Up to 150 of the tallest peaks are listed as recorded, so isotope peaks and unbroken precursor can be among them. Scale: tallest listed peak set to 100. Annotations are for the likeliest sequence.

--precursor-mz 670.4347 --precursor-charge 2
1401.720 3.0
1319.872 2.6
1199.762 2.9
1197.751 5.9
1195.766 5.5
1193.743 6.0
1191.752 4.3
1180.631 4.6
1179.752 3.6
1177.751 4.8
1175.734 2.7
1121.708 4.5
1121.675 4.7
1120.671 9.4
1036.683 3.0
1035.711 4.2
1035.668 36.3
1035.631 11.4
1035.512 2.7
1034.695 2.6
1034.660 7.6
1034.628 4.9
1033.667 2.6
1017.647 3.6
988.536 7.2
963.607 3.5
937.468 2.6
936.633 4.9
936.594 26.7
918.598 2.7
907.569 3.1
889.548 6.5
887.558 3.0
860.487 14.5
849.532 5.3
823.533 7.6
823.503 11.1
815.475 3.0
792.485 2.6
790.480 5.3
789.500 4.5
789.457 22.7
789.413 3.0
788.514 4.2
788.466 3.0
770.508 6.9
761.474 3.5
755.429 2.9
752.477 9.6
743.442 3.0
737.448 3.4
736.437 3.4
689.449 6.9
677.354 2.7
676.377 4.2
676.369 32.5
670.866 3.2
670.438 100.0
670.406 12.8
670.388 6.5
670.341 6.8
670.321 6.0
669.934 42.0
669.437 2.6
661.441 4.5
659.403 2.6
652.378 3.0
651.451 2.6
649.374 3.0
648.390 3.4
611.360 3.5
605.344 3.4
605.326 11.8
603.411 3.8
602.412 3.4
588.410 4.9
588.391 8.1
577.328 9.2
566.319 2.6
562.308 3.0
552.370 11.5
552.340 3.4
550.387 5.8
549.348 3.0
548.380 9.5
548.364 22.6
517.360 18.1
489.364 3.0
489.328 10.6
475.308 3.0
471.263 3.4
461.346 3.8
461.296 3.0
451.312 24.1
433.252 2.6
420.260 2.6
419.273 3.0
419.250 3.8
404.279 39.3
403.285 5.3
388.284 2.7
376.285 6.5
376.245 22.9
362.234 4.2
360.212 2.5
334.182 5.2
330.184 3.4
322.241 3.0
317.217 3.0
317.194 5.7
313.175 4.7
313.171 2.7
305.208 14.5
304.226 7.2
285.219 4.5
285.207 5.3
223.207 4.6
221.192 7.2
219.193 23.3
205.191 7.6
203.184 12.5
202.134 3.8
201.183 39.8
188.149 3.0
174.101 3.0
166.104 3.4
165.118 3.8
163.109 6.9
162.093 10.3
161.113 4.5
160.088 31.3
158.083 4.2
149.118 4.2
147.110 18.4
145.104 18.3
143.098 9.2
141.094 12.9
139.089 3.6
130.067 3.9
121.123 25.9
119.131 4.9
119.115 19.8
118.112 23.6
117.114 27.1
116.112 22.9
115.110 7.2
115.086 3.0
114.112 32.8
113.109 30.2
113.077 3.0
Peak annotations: 113.109 = reporter ion | 114.112 = reporter ion | 115.110 = reporter ion | 116.112 = reporter ion | 117.114 = reporter ion | 118.112 = reporter ion | 119.115 = reporter ion | 305.208 = intact tag | 376.285 = a1 | 404.279 = b1 | 451.312 = y1 | 489.364 = a2 | 517.360 = b2 | 552.370 = y2 | 588.410 = b3 | 661.441 = precursor-H2O²⁺ | 670.438 = precursor²⁺ | 689.449 = b4 | 752.477 = y4 | 770.508 = b5-H2O | 788.514 = b5 | 823.533 = y5 | 889.548 = b6 | 918.598 = y6-H2O | 936.594 = y6
Best match: (+304.21)-VLATVTK(+304.21) [very likely, 95%]
Elemental formula: C47[13C]14H110N14[15N]2O16
Theoretical neutral mass: 1338.8696 Da
Backbone bonds with an ion: 6 of 6
From protein: Large ribosomal subunit protein eL6 (Rpl6, P47911)
Protein's organism: Mus musculus
Observed mass: 1338.855 Da
Order not fixed by the main ion series: none

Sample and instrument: The biological material was derived from Mus musculus. Sample conditions: material: cultured fibroblast cells; time: 24 h treatment; medium: DMEM with 10% fetal bovine serum; mixed in run: normal NIH-3T3 and Ras-transformed NIH-3T3 cells treated with vehicle (DMSO), geldanamycin, PU-H71 or pochoxime A. Proteins were subjected to digestion with trypsin. These spectra were measured on TripleTOF 5600.